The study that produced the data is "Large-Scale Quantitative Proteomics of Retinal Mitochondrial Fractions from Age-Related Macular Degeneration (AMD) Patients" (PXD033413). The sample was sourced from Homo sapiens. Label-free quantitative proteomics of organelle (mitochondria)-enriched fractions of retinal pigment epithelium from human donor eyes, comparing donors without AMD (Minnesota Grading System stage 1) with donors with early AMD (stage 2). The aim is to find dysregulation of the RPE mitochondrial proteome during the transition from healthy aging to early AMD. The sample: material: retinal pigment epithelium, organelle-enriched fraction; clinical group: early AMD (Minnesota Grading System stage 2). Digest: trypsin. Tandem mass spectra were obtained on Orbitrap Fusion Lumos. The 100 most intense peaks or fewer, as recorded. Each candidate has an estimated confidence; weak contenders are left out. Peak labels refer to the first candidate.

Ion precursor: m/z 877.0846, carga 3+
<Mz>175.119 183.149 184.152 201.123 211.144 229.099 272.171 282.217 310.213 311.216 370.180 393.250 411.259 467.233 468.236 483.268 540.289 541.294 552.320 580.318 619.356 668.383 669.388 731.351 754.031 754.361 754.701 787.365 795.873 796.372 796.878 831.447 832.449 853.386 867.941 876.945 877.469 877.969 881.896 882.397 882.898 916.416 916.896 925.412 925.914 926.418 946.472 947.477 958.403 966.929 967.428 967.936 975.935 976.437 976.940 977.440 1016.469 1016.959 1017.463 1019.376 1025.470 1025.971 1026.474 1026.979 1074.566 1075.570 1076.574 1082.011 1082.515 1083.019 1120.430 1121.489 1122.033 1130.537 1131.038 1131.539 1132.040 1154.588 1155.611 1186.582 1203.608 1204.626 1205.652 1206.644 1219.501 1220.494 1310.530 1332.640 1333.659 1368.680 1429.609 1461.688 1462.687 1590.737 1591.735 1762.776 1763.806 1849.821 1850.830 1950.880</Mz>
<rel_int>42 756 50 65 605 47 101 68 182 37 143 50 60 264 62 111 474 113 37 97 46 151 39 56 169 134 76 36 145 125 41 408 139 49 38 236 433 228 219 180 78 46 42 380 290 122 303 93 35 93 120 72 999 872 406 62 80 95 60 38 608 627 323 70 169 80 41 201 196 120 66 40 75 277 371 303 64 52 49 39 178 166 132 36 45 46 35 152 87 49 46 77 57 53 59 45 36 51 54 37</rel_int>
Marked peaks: none
Suggested sequence: unidentified